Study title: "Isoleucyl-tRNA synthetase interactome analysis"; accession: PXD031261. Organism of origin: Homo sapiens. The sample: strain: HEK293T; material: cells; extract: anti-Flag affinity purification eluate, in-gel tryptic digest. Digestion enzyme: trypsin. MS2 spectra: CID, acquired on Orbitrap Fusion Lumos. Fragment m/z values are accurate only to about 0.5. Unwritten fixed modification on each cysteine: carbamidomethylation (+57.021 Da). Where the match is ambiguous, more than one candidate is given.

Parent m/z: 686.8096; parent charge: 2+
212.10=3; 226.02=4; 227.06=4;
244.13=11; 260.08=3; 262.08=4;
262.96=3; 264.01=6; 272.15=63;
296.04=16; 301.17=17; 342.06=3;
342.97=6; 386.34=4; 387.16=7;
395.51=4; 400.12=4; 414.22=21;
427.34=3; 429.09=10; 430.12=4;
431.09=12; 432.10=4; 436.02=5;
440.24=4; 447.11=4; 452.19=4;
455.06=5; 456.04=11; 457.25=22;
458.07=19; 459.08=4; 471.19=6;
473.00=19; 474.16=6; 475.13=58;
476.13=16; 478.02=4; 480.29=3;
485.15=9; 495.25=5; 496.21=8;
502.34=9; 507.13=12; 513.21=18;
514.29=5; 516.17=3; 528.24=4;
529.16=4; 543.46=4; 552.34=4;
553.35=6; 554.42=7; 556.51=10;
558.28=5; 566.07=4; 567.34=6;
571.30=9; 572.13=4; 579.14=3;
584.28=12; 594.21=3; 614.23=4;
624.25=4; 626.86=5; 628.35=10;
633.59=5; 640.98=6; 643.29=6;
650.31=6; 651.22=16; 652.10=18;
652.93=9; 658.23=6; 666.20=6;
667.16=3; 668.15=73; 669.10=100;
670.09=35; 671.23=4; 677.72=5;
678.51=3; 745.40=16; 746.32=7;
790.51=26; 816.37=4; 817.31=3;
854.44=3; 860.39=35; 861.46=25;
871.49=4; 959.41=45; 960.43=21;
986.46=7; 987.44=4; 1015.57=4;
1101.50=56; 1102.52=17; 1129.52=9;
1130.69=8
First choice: NEGLVDGWDDPR 0.99
Modified residues: none
Molecular formula: C58H85N17O22
Matched intensity: 36%
Bonds covered: 8 of 11
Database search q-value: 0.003
Taxon: Homo sapiens
Observed mass: 1371.605 Da
Order not shown by the fragments: N1-E2, G7-W8, P11-R12
Identified fragments: 272.15: y2, 387.16: y3, 502.34: y4, 745.40: y6, 860.39: y7, 959.41: y8, 1129.52: y10, 244.13: b2, 301.17: b3, 414.22: b4, 513.21: b5, 628.35: b6, 871.49: b8, 986.46: b9, 1101.50: b10, 226.02: b2-H2O, 495.25: b5-H2O, 496.21: b5-NH3, 854.44: b8-NH3, 485.15: y4-NH3 or a5, 514.29: b5 M+1, 746.32: y6 M+1, 960.43: y8 M+1, 987.44: b9 M+1, 1102.52: b10 M+1, 1130.69: y10 M+1